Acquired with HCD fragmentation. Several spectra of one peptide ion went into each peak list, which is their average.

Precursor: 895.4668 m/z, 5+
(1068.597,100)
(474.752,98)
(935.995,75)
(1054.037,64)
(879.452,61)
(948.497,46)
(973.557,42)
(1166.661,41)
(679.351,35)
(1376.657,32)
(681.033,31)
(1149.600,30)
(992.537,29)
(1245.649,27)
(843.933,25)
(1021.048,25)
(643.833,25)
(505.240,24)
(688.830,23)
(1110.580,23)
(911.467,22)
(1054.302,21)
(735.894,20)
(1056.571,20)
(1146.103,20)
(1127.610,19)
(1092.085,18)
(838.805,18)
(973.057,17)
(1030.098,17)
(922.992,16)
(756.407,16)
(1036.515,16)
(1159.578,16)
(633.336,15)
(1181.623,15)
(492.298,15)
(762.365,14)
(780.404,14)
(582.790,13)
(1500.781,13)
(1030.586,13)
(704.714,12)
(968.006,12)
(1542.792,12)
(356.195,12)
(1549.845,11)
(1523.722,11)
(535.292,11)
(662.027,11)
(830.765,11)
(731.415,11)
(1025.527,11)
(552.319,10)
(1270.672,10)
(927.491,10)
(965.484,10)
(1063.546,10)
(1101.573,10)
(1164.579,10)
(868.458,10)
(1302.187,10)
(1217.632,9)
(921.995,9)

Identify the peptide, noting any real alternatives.
GLLAHSDGDVALHALTDALLGAAALGDIGKLFPDTDPAFKGADSR, 99%

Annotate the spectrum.
474.752 -> y9(2+), 492.298 -> b5, 505.240 -> y5, 582.790 -> y11(2+), 633.336 -> y6, 643.833 -> b13(2+), 662.027 -> b20(3+), 679.351 -> b14(2+), 681.033 -> b21(3+), 688.830 -> y13(2+), 704.714 -> b22(3+), 735.894 -> b15(2+), 762.365 -> y14(2+), 780.404 -> y7, 830.765 -> y25(3+), 843.933 -> b17(2+), 868.458 -> y26(3+), 879.452 -> b18(2+), 911.467 -> y17(2+), 935.995 -> b19(2+), 948.497 -> y9, 965.484 -> b10, 968.006 -> y18(2+), 992.537 -> b20(2+), 1021.048 -> b21(2+), 1025.527 -> y19(2+), 1036.515 -> b11, 1054.037 -> y20(2+), 1056.571 -> b22(2+), 1092.085 -> b23(2+), 1101.573 -> y21-H2O(2+), 1110.580 -> y21(2+), 1127.610 -> b24(2+), 1146.103 -> y22(2+), 1149.600 -> b12, 1164.579 -> y11, 1181.623 -> y23(2+), 1245.649 -> y25(2+), 1302.187 -> y26(2+), 1376.657 -> y13, 1523.722 -> y14

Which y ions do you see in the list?
y5, y6, y7, y9, y11, y13, y14, y17, y18, y19, y20, y21, y22, y23, y25 and y26.

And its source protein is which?
2-C-methyl-D-erythritol 2,4-cyclodiphosphate synthase (ispF, P62617), residues 30 to 74.

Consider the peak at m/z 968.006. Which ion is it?
The peak at m/z 968.006 comes from y18(2+), that is, the last 18 residues (IGKLFPDTDPAFKGADSR), charge 2+.